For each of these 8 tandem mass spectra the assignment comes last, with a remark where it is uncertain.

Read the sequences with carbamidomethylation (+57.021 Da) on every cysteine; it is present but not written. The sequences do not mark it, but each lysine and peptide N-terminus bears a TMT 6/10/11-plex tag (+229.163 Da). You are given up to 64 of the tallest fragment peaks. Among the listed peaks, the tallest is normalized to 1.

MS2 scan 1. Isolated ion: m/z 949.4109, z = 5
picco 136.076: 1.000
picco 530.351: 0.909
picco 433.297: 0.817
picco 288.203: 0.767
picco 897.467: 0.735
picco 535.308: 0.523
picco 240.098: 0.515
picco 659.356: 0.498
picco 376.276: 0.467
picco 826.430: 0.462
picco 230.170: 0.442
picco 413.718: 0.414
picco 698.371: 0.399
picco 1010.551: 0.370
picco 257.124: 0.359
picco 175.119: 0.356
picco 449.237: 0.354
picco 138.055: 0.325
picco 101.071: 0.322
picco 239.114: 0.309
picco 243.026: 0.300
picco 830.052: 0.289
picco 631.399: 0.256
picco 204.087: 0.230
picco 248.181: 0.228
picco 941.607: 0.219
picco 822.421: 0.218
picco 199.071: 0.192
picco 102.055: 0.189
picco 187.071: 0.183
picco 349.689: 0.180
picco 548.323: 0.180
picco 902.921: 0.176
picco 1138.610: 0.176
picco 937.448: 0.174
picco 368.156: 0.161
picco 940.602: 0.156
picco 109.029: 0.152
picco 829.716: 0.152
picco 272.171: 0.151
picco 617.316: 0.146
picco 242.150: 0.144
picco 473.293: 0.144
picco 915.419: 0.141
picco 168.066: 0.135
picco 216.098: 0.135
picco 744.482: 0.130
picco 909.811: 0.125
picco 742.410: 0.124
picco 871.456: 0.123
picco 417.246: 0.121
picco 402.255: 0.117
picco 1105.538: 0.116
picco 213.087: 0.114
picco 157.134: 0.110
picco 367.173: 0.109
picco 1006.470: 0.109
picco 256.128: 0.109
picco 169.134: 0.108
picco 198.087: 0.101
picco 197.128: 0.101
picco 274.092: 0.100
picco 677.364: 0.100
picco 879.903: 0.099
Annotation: none
Likeliest peptide: not identified

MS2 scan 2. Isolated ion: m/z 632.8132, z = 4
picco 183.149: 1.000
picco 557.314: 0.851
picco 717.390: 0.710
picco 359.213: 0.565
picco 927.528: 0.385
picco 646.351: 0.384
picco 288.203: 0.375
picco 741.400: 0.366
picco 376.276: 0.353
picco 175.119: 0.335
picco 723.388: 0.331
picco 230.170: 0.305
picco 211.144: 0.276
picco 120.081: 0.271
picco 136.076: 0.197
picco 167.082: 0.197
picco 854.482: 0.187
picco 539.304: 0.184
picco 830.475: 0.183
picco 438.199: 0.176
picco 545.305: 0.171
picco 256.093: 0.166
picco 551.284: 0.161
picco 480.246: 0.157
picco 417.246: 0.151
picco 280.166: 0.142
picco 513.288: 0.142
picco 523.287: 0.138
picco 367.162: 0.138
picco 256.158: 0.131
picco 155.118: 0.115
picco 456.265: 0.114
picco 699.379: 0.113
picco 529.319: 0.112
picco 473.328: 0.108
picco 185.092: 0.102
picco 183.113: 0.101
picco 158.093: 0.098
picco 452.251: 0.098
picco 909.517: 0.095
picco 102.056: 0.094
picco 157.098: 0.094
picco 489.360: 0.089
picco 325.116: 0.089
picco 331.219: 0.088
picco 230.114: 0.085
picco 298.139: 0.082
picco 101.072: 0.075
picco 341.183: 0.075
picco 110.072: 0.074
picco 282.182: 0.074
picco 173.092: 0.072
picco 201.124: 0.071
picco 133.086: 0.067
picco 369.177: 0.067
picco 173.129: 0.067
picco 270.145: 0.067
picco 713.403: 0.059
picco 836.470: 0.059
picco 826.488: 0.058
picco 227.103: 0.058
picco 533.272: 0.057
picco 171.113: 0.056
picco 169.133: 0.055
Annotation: none
Likeliest peptide: unknown

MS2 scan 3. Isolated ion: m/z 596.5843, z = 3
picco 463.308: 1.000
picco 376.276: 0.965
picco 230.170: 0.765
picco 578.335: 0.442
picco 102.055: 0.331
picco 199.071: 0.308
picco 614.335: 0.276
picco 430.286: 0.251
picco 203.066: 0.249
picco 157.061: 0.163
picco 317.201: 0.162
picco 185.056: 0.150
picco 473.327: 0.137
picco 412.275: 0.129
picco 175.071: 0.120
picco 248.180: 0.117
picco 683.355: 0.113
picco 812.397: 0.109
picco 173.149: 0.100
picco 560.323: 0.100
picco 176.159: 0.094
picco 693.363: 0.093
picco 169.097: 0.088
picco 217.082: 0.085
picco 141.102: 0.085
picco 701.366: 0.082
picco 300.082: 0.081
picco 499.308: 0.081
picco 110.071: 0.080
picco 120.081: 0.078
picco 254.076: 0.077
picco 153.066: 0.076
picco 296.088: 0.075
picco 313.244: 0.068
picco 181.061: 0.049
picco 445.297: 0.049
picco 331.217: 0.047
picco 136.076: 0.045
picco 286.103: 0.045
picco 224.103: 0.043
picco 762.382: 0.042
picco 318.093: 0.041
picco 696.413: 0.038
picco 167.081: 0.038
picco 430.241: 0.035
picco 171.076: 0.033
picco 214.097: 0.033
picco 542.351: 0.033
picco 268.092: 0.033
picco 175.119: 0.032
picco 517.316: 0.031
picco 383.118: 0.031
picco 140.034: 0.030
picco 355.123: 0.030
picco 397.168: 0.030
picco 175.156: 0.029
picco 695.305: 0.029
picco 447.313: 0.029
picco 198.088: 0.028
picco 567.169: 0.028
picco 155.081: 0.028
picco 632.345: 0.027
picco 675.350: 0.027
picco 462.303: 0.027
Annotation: y1 376.28, y2 463.31, y3 578.34, y4 693.36, b1 317.20, b2 430.29, b3 517.32, b4 632.35, y2-18 445.30, y3-18 560.32, y4-18 675.35, y5-98 762.38, b2-18 412.28, b3-18 499.31, b4-18 614.34, b5-98 701.37, internal SD-28 175.07, internal SD-18 185.06, internal SD 203.07, internal DDS-18 300.08, internal DDS 318.09, E immonium 102.06, intact tag 230.17
Likeliest peptide: SLSDS[Phospho]ES[Phospho]DDSK (prob. 0.95)
Protein's organism: Homo sapiens

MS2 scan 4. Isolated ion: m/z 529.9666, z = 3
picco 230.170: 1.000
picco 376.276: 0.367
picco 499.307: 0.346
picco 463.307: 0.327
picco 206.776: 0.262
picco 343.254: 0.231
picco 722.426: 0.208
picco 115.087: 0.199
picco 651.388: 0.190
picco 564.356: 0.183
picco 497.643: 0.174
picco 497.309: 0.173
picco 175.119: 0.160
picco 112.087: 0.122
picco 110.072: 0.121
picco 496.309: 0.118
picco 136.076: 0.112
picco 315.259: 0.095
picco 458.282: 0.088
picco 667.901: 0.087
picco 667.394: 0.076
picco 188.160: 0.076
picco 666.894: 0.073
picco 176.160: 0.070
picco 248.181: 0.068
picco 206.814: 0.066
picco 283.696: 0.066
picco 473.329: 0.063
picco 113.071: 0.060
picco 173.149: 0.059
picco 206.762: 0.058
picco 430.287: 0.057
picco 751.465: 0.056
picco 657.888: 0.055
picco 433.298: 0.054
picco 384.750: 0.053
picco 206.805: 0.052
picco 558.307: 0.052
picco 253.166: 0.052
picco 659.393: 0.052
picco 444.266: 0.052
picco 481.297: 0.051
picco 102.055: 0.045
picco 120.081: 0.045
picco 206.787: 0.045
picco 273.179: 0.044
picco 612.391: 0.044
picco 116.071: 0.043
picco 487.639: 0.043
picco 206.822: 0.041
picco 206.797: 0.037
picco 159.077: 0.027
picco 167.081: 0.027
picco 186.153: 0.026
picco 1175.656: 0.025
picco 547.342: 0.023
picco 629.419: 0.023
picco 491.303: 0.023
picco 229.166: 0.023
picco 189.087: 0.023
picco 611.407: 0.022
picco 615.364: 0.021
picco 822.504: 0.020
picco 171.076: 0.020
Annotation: y1 376.28, y2 463.31, y3 564.36, y4 651.39, y5 722.43, y7(2+) 496.31, b1 343.25, b2 430.29, b3-98 499.31, b4-98 612.39, b5-98(2+) 384.75, a1 315.26, parent-98(3+) 497.31, R-17 immonium 112.09, intact tag 230.17, parent-98(3+) isotope 497.64
Likeliest peptide: LSS[Phospho]LRASTSK (prob. 0.95)
Protein's organism: Homo sapiens

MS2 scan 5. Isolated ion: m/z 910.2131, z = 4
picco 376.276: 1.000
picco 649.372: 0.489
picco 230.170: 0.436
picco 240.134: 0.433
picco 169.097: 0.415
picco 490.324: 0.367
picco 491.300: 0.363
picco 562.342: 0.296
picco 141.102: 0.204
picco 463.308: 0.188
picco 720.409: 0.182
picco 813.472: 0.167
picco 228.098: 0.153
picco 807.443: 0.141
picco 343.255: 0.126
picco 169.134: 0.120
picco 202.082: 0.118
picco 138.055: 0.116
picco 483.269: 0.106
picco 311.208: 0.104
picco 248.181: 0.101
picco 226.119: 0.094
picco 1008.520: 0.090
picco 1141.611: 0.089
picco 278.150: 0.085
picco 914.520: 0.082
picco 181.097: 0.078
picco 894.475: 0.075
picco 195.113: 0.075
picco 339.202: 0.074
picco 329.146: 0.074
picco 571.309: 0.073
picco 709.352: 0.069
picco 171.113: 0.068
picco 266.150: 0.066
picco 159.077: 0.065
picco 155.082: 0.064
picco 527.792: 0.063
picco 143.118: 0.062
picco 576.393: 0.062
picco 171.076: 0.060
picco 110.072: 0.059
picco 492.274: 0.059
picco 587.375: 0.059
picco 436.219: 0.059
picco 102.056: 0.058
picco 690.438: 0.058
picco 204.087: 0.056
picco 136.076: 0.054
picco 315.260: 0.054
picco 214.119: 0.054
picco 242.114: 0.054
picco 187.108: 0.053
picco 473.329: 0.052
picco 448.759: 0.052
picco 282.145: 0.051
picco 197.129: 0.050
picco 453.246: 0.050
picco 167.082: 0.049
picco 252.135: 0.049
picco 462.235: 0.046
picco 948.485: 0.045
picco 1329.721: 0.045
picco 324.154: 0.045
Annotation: none
Likeliest peptide: no peptide assigned

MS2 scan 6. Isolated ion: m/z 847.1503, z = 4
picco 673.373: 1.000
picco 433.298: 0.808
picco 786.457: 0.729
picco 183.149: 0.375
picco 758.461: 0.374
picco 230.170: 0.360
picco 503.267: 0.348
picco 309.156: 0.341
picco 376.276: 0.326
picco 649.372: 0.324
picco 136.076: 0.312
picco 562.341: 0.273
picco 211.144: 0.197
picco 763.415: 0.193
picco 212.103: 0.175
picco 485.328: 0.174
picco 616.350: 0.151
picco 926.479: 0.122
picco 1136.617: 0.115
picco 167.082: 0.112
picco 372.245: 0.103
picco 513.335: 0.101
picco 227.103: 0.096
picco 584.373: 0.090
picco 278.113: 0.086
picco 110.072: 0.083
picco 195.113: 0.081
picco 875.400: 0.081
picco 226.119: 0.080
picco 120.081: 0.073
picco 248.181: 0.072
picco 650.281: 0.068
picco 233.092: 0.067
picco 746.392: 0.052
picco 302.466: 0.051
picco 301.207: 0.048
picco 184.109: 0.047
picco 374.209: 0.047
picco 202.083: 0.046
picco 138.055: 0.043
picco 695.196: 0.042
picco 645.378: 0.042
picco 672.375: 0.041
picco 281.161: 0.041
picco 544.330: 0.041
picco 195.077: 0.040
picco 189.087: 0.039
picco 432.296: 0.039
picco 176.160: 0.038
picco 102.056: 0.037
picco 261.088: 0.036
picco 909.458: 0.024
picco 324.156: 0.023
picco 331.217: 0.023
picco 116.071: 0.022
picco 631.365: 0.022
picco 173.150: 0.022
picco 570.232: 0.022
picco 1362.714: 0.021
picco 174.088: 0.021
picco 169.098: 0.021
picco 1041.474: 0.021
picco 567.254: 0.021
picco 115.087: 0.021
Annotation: none
Likeliest peptide: unidentified

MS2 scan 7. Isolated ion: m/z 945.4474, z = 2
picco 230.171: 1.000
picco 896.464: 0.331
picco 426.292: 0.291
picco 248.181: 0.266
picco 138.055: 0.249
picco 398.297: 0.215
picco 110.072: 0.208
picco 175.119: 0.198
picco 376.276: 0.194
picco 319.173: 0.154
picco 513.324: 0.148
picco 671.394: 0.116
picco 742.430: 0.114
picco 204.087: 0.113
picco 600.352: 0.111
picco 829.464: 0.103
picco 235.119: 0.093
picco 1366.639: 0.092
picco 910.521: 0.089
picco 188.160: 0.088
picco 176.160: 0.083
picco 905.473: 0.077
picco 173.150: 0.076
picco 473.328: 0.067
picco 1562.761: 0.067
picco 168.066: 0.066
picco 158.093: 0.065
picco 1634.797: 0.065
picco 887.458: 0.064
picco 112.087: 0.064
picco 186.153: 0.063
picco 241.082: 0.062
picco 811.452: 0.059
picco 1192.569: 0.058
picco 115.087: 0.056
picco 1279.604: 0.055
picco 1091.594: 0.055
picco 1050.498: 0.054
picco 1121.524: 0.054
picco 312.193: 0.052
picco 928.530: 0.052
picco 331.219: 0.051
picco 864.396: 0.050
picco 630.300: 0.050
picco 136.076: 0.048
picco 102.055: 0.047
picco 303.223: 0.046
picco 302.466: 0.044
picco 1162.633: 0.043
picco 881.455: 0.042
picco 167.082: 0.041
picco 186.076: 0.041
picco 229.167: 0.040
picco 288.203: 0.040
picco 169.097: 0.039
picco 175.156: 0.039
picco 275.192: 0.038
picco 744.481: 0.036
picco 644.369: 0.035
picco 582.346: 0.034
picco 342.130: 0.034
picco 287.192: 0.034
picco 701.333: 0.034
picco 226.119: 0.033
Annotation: y1 175.12, y3 319.17, b2 426.29, b3 513.32, b4 600.35, b5 671.39, b6 742.43, b7 829.46, b8 928.53, b9 1091.59, b10 1162.63, y1-17 158.09, y8-98 630.30, y9-98 701.33, y10-98 864.40, y12-98 1050.50, y14-98 1192.57, y15-98 1279.60, y16-98 1366.64, b4-18 582.35, b7-18 811.45, b8-18 910.52, a2 398.30, parent-98(2+) 896.46, R-17 immonium 112.09, Y immonium 136.08, intact tag 230.17
Likeliest peptide: PVSSAASVYAGAGGS[Phospho]GSR (prob. 0.85) / PVSSAASVYAGAGGSGS[Phospho]R (prob. 0.15)
The peaks do not settle the modification site.
Protein's organism: Homo sapiens

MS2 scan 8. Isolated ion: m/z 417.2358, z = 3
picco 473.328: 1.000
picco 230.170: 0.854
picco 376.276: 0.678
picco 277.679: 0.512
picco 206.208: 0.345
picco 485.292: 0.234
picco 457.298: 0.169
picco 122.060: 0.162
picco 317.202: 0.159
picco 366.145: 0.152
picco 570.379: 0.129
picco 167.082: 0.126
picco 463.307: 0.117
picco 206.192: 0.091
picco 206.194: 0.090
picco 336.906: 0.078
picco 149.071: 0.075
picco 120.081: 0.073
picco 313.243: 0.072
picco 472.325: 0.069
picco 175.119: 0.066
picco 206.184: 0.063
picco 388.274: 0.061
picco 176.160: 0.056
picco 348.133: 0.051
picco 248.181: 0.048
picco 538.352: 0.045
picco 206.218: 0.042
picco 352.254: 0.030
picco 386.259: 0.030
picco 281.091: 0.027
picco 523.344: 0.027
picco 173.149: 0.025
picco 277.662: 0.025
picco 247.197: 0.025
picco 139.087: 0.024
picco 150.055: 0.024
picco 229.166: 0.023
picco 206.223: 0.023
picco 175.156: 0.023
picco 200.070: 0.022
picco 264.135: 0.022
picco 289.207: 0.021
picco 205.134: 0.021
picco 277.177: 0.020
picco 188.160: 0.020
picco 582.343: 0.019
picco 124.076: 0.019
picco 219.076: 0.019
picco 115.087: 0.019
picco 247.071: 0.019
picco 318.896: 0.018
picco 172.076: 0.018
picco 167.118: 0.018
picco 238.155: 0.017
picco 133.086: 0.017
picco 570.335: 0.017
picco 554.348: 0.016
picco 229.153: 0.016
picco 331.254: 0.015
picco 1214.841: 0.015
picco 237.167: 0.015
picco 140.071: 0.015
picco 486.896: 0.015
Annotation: y1 376.28, y2 473.33, y2(2+) 237.17, y3 570.38, b1 317.20, y3-17(2+) 277.18, b3-98 485.29, b4-98 582.34, a1 289.21, a2 388.27, intact tag 230.17
Likeliest peptide: SVS[Phospho]PPPK (prob. 0.99)
Protein's organism: Homo sapiens

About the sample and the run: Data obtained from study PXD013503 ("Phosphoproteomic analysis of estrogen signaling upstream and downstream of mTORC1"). Sample from Homo sapiens. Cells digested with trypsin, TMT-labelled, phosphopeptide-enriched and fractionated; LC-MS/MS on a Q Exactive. Data were collected on Q Exactive.